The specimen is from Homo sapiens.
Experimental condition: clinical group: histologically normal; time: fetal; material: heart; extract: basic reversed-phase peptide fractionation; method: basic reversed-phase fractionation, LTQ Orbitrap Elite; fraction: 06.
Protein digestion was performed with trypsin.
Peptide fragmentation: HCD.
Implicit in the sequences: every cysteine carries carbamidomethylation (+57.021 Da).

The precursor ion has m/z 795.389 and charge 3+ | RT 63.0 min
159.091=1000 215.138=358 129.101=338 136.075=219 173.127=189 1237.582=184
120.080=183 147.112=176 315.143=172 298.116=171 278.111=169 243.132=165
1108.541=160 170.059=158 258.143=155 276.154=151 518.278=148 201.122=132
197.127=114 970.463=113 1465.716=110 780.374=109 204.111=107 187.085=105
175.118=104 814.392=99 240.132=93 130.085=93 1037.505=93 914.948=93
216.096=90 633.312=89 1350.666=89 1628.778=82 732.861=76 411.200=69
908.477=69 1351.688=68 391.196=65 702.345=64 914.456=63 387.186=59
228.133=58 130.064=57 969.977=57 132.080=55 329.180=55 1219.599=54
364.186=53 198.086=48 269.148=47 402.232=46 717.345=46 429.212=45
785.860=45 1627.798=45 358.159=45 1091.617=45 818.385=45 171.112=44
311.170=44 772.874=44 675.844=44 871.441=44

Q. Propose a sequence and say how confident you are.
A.
  ELWQSIYNLEAEKFDLQ[Deamidated]EK 90%

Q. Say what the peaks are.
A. 120.080 is imm F, 129.101 is y1-H2O+, 130.085 is y1-NH3+, 136.075 is imm Y, 147.112 is y1+, 159.091 is imm W, 173.127 is internal SI-CO, 198.086 is internal QS-H2O, 201.122 is internal SI, 215.138 is a2+, 216.096 is internal QS, 228.133 is internal NL, 243.132 is b2+, 258.143 is y2-H2O+, 276.154 is y2+, 278.111 is internal YN, 311.170 is internal QSI-H2O, 315.143 is internal WQ, 329.180 is internal QSI, 358.159 is internal DLQ[Deamidated], 364.186 is internal SIY, 387.186 is y3-H2O+, 391.196 is internal IYN, 411.200 is b3-H2O+, 429.212 is b3+, 518.278 is y4+, 633.312 is y5+, 675.844 is y11++, 732.861 is y12++, 780.374 is y6+, 814.392 is y13++, 908.477 is y7+, 914.456 is y15++, 969.977 is y16-NH3++, 1037.505 is y8+, 1108.541 is y9+, 1219.599 is y10-H2O+, 1237.582 is y10+, 1350.666 is y11+, 1627.798 is y13+

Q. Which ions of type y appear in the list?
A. y1, y2, y4, y5, y6, y7, y8, y9, y10, y11, y12, y13 and y15.

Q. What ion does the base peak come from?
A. The annotation at m/z 159.091 is imm W, which stands for the immonium ion of tryptophan.

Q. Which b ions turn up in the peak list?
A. b2 and b3.

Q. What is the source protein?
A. Troponin T, cardiac muscle (TNNT2, P45379), residues 245 to 263.